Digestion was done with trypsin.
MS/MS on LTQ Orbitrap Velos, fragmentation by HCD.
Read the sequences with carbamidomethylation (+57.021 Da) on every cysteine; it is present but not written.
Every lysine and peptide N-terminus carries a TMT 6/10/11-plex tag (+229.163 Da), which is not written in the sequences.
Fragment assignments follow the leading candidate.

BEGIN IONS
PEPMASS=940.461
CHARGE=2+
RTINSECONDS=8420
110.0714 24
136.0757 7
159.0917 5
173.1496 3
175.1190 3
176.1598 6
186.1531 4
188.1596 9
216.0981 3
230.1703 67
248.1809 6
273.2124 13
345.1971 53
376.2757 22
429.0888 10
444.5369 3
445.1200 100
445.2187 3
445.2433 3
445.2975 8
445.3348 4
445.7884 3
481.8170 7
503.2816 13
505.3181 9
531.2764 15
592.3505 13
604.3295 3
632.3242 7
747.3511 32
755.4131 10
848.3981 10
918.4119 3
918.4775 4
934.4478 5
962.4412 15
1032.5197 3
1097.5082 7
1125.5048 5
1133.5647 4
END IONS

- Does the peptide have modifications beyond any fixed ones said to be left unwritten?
  Negative.

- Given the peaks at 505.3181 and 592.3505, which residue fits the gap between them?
  Delta = 87.0324; match: serine (S) (residue mass 87.0320).

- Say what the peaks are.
  136.0757 = Imm-Y; 159.0917 = Imm-W; 216.0981 = int TN; 230.1703 = tag ion; 345.1971 = b1; 376.2757 = y1; 503.2816 = a2; 505.3181 = y2; 531.2764 = b2; 592.3505 = y3; 604.3295 = a3; 632.3242 = b3; 747.3511 = b4; 755.4131 = y4; 848.3981 = b5; 918.4775 = y5; 934.4478 = a6; 962.4412 = b6; 1032.5197 = y6; 1097.5082 = a7; 1125.5048 = b7; 1133.5647 = y7

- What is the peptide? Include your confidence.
  DWTDTNYYSEK, near certain, 99%

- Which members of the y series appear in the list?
  y1, y2, y3, y4, y5, y6 and y7.

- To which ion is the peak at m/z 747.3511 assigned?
  At m/z 747.3511 the ion is b4, which denotes the first 4 residues (DWTD), charge 1+.